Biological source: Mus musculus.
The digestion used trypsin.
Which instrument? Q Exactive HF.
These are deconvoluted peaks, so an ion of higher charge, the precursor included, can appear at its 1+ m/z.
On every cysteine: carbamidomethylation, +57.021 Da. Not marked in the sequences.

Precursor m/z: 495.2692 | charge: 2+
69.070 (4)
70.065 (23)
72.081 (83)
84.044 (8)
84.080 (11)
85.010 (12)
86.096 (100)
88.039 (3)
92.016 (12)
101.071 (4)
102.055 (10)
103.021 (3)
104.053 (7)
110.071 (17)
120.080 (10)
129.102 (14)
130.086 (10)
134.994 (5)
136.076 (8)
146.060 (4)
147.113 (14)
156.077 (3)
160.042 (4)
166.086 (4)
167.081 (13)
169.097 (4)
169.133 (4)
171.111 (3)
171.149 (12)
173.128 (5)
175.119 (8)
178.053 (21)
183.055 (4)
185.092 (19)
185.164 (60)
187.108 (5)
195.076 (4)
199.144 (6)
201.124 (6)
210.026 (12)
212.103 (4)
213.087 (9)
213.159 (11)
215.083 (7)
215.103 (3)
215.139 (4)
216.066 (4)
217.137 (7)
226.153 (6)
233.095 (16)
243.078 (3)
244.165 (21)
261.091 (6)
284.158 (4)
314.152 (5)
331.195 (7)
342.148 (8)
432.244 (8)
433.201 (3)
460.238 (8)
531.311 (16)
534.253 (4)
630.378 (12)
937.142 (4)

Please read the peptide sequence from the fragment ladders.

Precursor neutral mass is 988.524 Da (m/z 495.2692, charge state 2+).

y ions read from the C-terminal end; the starting point is water plus a proton (19.018):
y1 147.113: +128.095 = K
y2 244.165: +97.052 = P
y3 331.195: +87.030 = S
y4 432.244: +101.049 = T
y5 531.311: +99.067 = V
y6 630.378: +99.067 = V
From the end of the y ladder to the whole peptide (MH+): 359.15 = unidentified residues

From these steps alone: [359.15 Da]VVTSPK.

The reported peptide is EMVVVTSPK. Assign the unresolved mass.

359.15 = EMV (calculated 359.151)
The peptide's calculated mass is 988.526 Da.

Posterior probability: 99%
Fragment matches: 70.07 [imm(P)] | 72.08 [imm(V)] | 84.04 [imm(E-H2O)] | 84.08 [imm(K-NH3)] | 102.06 [a1] | 104.05 [imm(M)] | 129.10 [y1-H2O] | 130.09 [y1-NH3] | 147.11 [y1] | 226.15 [y2-H2O] | 233.10 [a2] | 243.08 [b2-H2O] | 244.17 [y2] | 261.09 [b2] | 331.20 [y3] | 342.15 [b3-H2O] | 432.24 [y4] | 531.31 [y5] | 630.38 [y6]